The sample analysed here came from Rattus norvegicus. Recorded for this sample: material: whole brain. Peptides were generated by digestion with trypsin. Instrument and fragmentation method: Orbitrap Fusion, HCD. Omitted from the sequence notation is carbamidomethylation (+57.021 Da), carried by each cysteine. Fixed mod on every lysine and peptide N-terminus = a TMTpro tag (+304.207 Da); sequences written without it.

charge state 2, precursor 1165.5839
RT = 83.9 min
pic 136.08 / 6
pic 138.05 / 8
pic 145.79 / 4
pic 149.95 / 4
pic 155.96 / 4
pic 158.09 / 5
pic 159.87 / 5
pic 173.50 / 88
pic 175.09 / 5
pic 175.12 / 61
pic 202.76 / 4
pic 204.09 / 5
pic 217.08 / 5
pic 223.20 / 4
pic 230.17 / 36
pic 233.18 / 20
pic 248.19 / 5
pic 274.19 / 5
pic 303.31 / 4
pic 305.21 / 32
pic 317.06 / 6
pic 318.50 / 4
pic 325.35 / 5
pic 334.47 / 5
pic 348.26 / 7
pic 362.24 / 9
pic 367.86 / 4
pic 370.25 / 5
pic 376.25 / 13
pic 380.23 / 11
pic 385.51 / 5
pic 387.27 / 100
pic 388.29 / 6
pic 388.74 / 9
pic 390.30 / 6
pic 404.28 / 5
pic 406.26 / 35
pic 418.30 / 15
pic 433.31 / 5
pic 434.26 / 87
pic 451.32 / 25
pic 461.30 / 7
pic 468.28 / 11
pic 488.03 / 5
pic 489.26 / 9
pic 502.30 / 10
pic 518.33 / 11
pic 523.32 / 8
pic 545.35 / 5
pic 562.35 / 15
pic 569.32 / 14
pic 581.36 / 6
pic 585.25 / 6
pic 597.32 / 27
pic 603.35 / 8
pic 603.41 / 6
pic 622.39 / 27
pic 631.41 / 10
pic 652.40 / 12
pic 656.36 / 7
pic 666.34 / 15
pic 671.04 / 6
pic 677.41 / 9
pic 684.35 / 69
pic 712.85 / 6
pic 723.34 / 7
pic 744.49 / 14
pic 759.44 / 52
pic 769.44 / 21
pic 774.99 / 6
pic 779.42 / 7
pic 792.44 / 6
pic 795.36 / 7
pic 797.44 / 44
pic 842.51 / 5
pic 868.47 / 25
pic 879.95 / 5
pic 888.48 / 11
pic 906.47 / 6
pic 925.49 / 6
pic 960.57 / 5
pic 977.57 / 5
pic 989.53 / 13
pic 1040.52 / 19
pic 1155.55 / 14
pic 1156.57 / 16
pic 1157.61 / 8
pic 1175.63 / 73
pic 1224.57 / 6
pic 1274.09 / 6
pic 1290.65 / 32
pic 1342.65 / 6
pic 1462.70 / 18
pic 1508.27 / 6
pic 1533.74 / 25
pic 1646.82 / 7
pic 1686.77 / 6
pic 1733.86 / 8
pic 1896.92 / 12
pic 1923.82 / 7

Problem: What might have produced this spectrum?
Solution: EYSIAGDDSVTEGVTDLVR, 0.99

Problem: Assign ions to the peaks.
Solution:
- immonium Y, 136.08
- y_1-NH3+, 158.09
- y_1+, 175.12
- int TD, 217.08
- y_2+, 274.19
- cleaved tag, 305.21
- y_3-NH3+, 370.25
- y_3+, 387.27
- a_1+, 406.26
- b_1+, 434.26
- y_4+, 502.30
- a_2+, 569.32
- b_2+, 597.32
- y_5+, 603.35
- a_3+, 656.36
- b_3-H2O+, 666.34
- b_3+, 684.35
- y_14-NH3++, 723.34
- y_7+, 759.44
- a_4+, 769.44
- b_4-H2O+, 779.42
- b_4+, 797.44
- b_5+, 868.47
- y_8+, 888.48
- b_6+, 925.49
- y_9+, 989.53
- b_7+, 1040.52
- b_8+, 1155.55
- p-H2O++, 1156.57
- y_11-H2O+, 1157.61
- y_11+, 1175.63
- b_9-H2O+, 1224.57
- y_12+, 1290.65
- y_14+, 1462.70
- y_15+, 1533.74
- y_16+, 1646.82
- y_17+, 1733.86
- y_18+, 1896.92

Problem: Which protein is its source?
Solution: Small G protein signaling modulator 3 (Sgsm3, Q6P6R7), residues 542 to 560.

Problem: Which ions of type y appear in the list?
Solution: y1, y2, y3, y4, y5, y7, y8, y9, y11, y12, y14, y15, y16, y17 and y18.

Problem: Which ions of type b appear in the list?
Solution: b1, b2, b3, b4, b5, b6, b7 and b8.

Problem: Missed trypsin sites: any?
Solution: Count: 0.